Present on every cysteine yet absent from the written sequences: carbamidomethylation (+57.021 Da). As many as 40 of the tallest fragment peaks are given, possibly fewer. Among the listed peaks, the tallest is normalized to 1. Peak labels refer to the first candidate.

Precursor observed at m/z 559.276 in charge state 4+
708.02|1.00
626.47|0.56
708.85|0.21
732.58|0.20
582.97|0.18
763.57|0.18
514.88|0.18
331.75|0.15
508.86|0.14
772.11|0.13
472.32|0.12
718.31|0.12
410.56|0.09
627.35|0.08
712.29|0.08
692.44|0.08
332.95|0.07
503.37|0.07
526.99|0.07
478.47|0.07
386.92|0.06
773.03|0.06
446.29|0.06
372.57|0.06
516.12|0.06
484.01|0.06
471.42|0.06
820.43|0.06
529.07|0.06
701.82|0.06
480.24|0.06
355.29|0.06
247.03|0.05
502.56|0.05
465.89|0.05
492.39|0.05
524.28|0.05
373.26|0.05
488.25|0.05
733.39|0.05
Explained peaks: y5++ (331.75), y9++ (582.97), y10++ (626.47), y11++ (708.02), y11+++ (472.32), y12++ (772.11), y12+++ (514.88), b4 (488.25), b6 (692.44), b7 (820.43), b7++ (410.56)
Match: LKDMGFQYSCINDYRPVK
Conf.: fairly high, 90%
Modifications: only the fixed ones
Matched intensity: 53%
Backbone bonds with an ion: 6 of 17
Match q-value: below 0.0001
Organism: Homo sapiens
Order not fixed by the main ion series: L1-M4, G5-F6, C10-D13, Y14-K18

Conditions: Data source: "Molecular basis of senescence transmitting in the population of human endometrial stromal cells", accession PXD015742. The sample originates from Homo sapiens. Recorded for this sample: strain: endometrial stromal cells from menstrual blood; material: conditioned medium (secretome); treatment: untreated (young control); medium: serum-free DMEM/F12, 16 h conditioning. Peptides were produced with trypsin as the protease. Analysis was carried out on LTQ Orbitrap Velos. Fragment masses are of low resolution, good to about 0.5 m/z.